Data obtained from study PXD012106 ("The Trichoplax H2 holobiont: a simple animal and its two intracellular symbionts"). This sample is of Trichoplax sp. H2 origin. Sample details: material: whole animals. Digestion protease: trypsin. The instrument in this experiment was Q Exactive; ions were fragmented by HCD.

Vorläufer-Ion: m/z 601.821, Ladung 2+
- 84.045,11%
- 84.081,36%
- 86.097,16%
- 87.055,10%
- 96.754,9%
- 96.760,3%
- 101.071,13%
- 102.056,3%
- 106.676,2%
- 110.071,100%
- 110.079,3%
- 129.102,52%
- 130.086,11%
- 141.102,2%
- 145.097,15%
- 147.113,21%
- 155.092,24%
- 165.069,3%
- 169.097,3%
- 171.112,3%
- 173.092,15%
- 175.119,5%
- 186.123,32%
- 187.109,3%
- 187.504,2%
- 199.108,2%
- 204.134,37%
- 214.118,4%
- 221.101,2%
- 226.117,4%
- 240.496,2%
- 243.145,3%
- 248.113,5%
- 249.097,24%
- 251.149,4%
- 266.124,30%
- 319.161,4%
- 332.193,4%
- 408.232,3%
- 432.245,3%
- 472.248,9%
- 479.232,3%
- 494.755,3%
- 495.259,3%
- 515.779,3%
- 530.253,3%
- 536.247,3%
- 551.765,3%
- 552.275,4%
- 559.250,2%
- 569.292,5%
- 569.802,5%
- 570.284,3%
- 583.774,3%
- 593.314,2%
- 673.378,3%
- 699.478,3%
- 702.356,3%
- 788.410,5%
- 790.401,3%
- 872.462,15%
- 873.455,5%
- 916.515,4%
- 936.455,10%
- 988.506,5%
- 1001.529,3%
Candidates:
1. TANKDLQIDGK 99%
Modifications: none
Formula: C50H87N15O19
Cleavages seen: 8 of 10
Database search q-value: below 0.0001
Protein match: Cytochrome P450 (TRIADDRAFT_56254, B3RXL7)
Precursor neutral mass: 1201.627 Da
Order taken from the database: T1-A2, L6-Q7
Fragment assignments: 84.045: imm. Q-NH3, 84.081: imm. K-NH3, 86.097: imm. L/I, 87.055: imm. N, 101.071: imm. Q, 129.102: y1-H2O, 130.086: y1-NH3, 145.097: a2, 147.113: y1, 173.092: b2, 186.123: y2-H2O, 187.109: y2-NH3, 204.134: y2, 319.161: y3, 432.245: y4, 515.779: y9 2+, 530.253: b5, 593.314: parent-NH3 2+, 673.378: y6, 788.410: y7, 916.515: y8